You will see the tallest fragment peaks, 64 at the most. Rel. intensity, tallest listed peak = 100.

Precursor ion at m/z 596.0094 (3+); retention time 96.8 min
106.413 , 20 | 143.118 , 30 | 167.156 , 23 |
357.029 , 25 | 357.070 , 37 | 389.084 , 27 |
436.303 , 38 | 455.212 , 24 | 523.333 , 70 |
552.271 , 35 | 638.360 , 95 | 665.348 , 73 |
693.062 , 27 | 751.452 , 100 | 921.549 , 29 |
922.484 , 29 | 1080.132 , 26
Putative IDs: {"LPEDPLLSGLLDSPALK[+8.0142]": 0.99}
PTMs: a heavy SILAC label on K17
Calculated monoisotopic mass: 1785.0015 Da
Explained intensity: 70%
Bonds covered: 9 of 16
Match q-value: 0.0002
Order not fixed by the main ion series: L1-D4, L7-S8, P14-K17
Fragment annotation: 436.303: y4+; 455.212: b4+; 523.333: y5+; 552.271: b5+; 638.360: y6+; 665.348: b6+; 751.452: y7+; 921.549: y9+; 922.484: b9+

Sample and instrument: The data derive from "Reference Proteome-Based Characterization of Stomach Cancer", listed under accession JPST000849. In terms of species, the sample is from Homo sapiens. Recorded for this sample: strain: SNU-16; material: cells; health: stomach cancer; fraction: fraction 6. The proteins were cleaved with trypsin. MS2 spectra: HCD, acquired on Q Exactive.